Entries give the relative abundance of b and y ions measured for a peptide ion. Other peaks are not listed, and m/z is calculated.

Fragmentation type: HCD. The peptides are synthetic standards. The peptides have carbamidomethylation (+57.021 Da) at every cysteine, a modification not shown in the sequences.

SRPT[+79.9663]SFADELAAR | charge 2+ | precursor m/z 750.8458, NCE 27
175.119 14 "y1"
244.140 47 "b2"
246.156 2 "y2"
317.193 6 "y3"
430.277 14 "y4"
522.207 23 "b4"
559.320 42 "y5"
609.239 8 "b5"
629.279 5 "y11 2+"
674.347 8 "y6"
745.384 17 "y7"
756.308 8 "b6"
827.345 8 "b7"
892.452 19 "y8"
942.372 22 "b8"
979.484 100 "y9"
1071.414 10 "b9"
1184.498 5 "b10"
1257.551 32 "y11"
1326.573 5 "b12"

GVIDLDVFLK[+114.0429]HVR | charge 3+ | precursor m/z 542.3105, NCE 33
157.097 24 "b2"
175.119 15 "y1"
270.181 5 "b3"
274.187 14 "y2"
327.196 2 "y4 2+"
383.738 4 "y5 2+"
385.208 3 "b4"
411.246 32 "y3"
457.272 16 "y6 2+"
506.806 30 "y7 2+"
564.320 33 "y8 2+"
620.862 57 "y9 2+"
653.384 39 "y4"
678.375 100 "y10 2+"
725.906 4 "b12 2+"
734.917 75 "y11 2+"
766.468 40 "y5"
913.537 77 "y6"
1012.605 17 "y7"
1127.632 21 "y8"
1240.716 5 "y9"
1355.743 3 "y10"

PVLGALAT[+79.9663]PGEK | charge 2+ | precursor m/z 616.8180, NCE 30
147.113 11 "y1"
197.128 100 "b2"
310.213 25 "b3"
333.177 4 "y3"
367.234 8 "b4"
430.230 80 "y4"
438.271 16 "b5"
518.757 3 "y10 2+"
551.355 10 "b6"
611.244 7 "y5"
622.392 3 "b7"
682.281 13 "y6"
795.365 21 "y7"
866.402 12 "y8"
923.423 56 "y9"
1036.507 80 "y10"
1135.576 12 "y11"

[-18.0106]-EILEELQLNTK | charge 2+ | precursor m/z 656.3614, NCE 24
147.113 12 "y1"
225.123 2 "b2"
248.160 32 "y2"
338.207 83 "b3"
358.719 2 "y6 2+"
362.203 58 "y3"
423.240 2 "y7 2+"
467.250 57 "b4"
475.287 75 "y4"
487.761 22 "y8 2+"
544.303 66 "y9 2+"
596.293 75 "b5"
603.346 90 "y5"
709.377 36 "b6"
716.430 89 "y6"
837.435 9 "b7"
845.473 100 "y7"
950.519 14 "b8"
974.515 50 "y8"
1087.599 3 "y9"
1165.610 4 "b10"

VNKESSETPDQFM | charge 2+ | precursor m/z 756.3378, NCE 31
150.058 42 "y1"
214.119 17 "b2"
297.127 100 "y2"
342.214 8 "b3"
425.185 14 "y3"
438.209 2 "b8 2+"
471.256 23 "b4"
540.212 3 "y4"
544.249 11 "b10 2+"
558.288 19 "b5"
608.278 15 "b11 2+"
637.265 96 "y5"
645.320 10 "b6"
681.812 13 "b12 2+"
738.313 35 "y6"
774.363 26 "b7"
875.411 61 "b8"
1087.490 20 "b10"
1215.549 42 "b11"
1298.557 9 "y11"
1362.617 4 "b12"
1412.600 3 "y12"

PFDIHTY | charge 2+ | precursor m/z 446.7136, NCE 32
182.081 62 "y1"
245.128 27 "b2"
283.129 70 "y2"
305.653 78 "b5 2+"
356.177 34 "b6 2+"
360.155 100 "b3"
420.188 75 "y3"
473.239 41 "b4"
533.272 37 "y4"
610.298 32 "b5"
648.299 55 "y5"
711.346 4 "b6"
795.367 85 "y6"

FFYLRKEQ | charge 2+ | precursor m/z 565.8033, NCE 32
147.076 23 "y1"
295.144 21 "b2"
418.735 23 "y6 2+"
492.269 36 "y7 2+"
492.769 18 "b7 2+"
560.315 13 "y4"
673.399 29 "y5"
836.462 100 "y6"
855.488 9 "b6"
983.531 25 "y7"
984.530 20 "b7"

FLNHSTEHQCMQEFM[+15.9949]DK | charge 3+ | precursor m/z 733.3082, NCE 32
147.113 66 "y1"
261.160 70 "b2"
262.140 100 "y2"
375.203 22 "b3"
409.175 47 "y3"
483.725 26 "b8 2+"
512.262 13 "b4"
547.754 52 "b9 2+"
556.244 61 "y4"
599.294 12 "b5"
627.770 40 "b10 2+"
685.286 52 "y5"
693.290 20 "b11 2+"
757.319 43 "b12 2+"
800.315 13 "y12 2+"
813.345 42 "y6"
821.840 47 "b13 2+"
829.384 45 "b7"
843.831 31 "y13 2+"
895.375 16 "b14 2+"
912.361 31 "y14 2+"
944.385 29 "y7"
966.443 38 "b8"
969.382 12 "y15 2+"
1025.924 13 "y16 2+"
1104.416 47 "y8"
1232.474 20 "y9"

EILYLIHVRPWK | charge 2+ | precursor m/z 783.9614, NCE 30
147.113 7 "y1"
243.134 61 "b2"
333.192 1 "y2"
356.218 46 "b3"
411.740 8 "y6 2+"
430.245 25 "y3"
468.282 10 "y7 2+"
519.281 37 "b4"
524.824 9 "y8 2+"
569.343 2 "b9 2+"
586.346 32 "y4"
606.356 28 "y9 2+"
632.365 26 "b5"
662.898 37 "y10 2+"
685.414 33 "y5"
710.909 6 "b11 2+"
719.440 6 "y11 2+"
745.449 6 "b6"
822.473 100 "y6"
882.508 9 "b7"
935.557 68 "y7"
981.577 7 "b8"
1048.641 49 "y8"
1137.678 12 "b9"
1211.705 36 "y9"
1324.789 16 "y10"

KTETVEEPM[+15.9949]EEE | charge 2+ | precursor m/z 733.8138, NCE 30
148.060 29 "y1"
230.150 3 "b2"
277.103 6 "y2"
359.193 8 "b3"
409.201 2 "b7 2+"
457.727 13 "b8 2+"
460.240 8 "b4"
531.245 13 "b9 2+"
553.181 5 "y4"
559.309 31 "b5"
595.766 9 "b10 2+"
650.234 79 "y5"
660.287 3 "b11 2+"
688.351 30 "b6"
779.276 6 "y6"
817.394 100 "b7"
908.319 2 "y7"
914.447 6 "b8"
1061.482 26 "b9"
1190.525 21 "b10"
1319.567 5 "b11"

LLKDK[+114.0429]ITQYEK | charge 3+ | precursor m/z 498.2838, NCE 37
147.113 57 "y1"
227.175 14 "b2"
276.155 37 "y2"
439.219 72 "y3"
470.297 10 "b4"
567.277 26 "y4"
633.838 51 "y9 2+"
668.325 100 "y5"
690.380 27 "y10 2+"
712.435 26 "b5"
781.409 32 "y6"
1023.547 10 "y7"
1138.574 33 "y8"

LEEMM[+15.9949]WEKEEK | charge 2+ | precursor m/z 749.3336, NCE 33
147.113 52 "y1"
243.134 100 "b2"
276.155 28 "y2"
372.177 53 "b3"
405.198 11 "y3"
498.229 10 "y7 2+"
503.217 9 "b4"
533.293 29 "y4"
563.749 14 "y8 2+"
628.270 33 "y9 2+"
662.336 17 "y5"
692.792 27 "y10 2+"
848.415 47 "y6"
995.450 19 "y7"
1126.491 24 "y8"
1255.533 21 "y9"

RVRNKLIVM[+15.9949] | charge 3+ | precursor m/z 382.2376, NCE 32
166.053 95 "y1"
206.643 5 "b3 2+"
256.177 3 "b2"
263.664 9 "b4 2+"
265.122 14 "y2"
327.712 47 "b5 2+"
384.254 75 "b6 2+"
412.278 3 "b3"
440.796 100 "b7 2+"
490.330 38 "b8 2+"
526.321 6 "b4"
654.416 3 "b5"
767.500 8 "b6"
880.584 2 "b7"

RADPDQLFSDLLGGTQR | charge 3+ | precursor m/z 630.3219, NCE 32
175.119 5 "y1"
278.130 2 "b5 2+"
303.178 2 "y2"
316.180 1 "y6 2+"
342.159 7 "b6 2+"
343.172 15 "b3"
398.701 10 "b7 2+"
404.225 3 "y3"
461.247 17 "y4"
472.235 8 "b8 2+"
515.751 3 "b9 2+"
518.268 100 "y5"
555.252 14 "b5"
573.265 4 "b10 2+"
629.807 2 "b11 2+"
631.352 43 "y6"
683.311 38 "b6"
744.436 11 "y7"
796.395 46 "b7"
859.463 10 "y8"
943.463 7 "b8"
946.495 23 "y9"
1030.495 2 "b9"
1093.564 10 "y10"
1145.522 35 "b10"
1258.606 12 "b11"